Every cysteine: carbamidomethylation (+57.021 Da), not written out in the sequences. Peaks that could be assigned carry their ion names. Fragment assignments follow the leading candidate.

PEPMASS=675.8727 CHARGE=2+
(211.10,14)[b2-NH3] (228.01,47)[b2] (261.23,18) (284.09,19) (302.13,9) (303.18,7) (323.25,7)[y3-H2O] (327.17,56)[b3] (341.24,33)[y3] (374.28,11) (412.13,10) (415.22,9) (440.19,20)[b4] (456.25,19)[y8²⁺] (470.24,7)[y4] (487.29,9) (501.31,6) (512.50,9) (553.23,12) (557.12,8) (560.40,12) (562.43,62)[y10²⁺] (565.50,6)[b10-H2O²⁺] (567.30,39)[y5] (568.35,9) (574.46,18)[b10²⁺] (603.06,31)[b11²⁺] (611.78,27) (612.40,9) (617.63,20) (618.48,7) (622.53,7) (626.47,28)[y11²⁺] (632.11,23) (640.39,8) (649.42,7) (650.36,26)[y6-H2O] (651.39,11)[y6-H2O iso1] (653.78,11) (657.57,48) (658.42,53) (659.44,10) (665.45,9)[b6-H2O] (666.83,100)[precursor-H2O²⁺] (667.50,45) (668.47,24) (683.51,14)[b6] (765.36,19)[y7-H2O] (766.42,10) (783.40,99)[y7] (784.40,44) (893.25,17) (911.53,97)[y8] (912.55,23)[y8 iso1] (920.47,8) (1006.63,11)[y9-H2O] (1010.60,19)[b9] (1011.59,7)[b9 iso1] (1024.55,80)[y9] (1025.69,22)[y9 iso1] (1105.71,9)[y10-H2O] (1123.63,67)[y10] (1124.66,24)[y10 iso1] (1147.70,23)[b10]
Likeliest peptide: VQVIKDTPEHGK - 99%
PTMs: none | Elemental formula: C59H99N17O19 | Theoretical neutral mass: 1349.7303 Da | Matched intensity: 67% | Backbone bonds with an ion: 11 of 11 | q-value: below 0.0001 | Species: Staphylococcus aureus | Order not fixed by the main ion series: none

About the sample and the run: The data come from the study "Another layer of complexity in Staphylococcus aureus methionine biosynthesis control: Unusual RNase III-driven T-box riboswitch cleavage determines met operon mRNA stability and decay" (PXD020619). Sample origin: Staphylococcus aureus subsp. aureus str. Newman. Protein cleavage by trypsin. Fragmentation was done with CID. Fragment m/z values are accurate only to about 0.5.